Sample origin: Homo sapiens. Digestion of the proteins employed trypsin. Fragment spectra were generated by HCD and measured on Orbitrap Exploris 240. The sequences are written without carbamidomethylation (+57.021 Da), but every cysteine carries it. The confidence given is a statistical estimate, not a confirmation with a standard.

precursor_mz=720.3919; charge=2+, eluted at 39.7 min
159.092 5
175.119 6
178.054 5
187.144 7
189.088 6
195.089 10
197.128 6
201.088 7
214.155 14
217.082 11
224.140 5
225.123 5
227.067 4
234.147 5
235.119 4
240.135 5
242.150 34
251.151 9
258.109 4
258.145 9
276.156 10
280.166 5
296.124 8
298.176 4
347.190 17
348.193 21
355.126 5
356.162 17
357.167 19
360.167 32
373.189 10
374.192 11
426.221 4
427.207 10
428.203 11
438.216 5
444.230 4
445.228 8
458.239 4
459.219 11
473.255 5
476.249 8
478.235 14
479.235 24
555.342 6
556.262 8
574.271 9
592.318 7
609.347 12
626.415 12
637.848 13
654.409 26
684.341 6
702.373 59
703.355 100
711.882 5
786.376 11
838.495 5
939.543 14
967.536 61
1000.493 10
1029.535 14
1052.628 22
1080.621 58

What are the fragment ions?
y3+ +HGF = 360.17; y4+ +L = 473.26; y7+ +PSE = 786.38; b4+ = 555.34; b5+ +V = 654.41; b7+ +PS = 838.50; b8+ +E = 967.54; b9+ +L = 1080.62; b10++ +H = 609.35; b11++ +G = 637.85; a5+ = 626.42; a8+ = 939.54; a9+ = 1052.63; precursor-NH3++ = 711.88; immonium W = 159.09

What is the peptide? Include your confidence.
RLVWVPSELHGF - confident

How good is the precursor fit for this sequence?
Against the calculated m/z of 720.3933, the error is -2.0 ppm.

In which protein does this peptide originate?
Myosin-14 (MYH14, Q7Z406), residues 54 to 65.